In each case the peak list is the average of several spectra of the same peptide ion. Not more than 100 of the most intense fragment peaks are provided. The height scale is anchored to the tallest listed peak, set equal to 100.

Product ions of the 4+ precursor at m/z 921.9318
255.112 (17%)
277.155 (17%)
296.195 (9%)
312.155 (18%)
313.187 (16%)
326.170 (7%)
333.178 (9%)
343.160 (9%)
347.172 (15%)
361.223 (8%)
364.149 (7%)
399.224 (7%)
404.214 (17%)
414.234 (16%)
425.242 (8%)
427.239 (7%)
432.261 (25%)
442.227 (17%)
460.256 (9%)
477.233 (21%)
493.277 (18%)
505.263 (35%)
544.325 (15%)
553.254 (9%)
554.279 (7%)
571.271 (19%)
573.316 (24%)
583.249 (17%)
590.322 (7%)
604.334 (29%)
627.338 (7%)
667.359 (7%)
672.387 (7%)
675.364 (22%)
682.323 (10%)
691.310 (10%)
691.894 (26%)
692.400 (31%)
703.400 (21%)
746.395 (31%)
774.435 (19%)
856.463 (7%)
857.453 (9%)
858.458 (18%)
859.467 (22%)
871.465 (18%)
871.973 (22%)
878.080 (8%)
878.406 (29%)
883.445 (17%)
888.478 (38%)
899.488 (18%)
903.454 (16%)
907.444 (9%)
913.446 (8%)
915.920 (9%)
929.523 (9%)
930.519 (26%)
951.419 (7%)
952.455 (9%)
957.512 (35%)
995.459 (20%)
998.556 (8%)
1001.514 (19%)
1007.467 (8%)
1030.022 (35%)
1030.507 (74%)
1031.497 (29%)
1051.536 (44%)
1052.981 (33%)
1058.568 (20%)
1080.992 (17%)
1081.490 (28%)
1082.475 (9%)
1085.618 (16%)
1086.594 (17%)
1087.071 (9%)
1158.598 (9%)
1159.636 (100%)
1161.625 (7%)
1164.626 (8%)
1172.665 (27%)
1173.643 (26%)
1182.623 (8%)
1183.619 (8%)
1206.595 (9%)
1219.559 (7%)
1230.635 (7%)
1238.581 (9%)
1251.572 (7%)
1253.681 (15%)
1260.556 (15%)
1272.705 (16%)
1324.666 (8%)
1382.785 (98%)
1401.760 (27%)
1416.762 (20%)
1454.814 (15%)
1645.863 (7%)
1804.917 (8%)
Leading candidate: C[Pyro-carbamidomethyl]DKPVVMVGAMR[Deamidated]PSTSMSADGPFN[Deamidated]LYNAVVTAADK
Est. probability: 0.55
Alternatives: C[Pyro-carbamidomethyl]DKPVVMVGAMRPSTSMSADGPFN[Deamidated]LYN[Deamidated]AVVTAADK 0.35
Positional isomers that this scan does not fully resolve.
Protein match: L-asparaginase 2 (ansB, P00805)
Position in protein: 127-161
Species: Escherichia coli
Labelled peaks for the first candidate: 333.178 (y3), 404.214 (y4), 505.263 (y5), 604.334 (y6), 703.400 (y7), 774.435 (y8), 888.478 (y9), 1051.536 (y10), 1164.626 (y11), 583.249 (b5), 682.323 (b6), 995.459 (b19^2), 296.195 (int. PVV), 427.239 (int. PVVM)

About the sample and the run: Source organism: Escherichia coli. Dissociation method: HCD.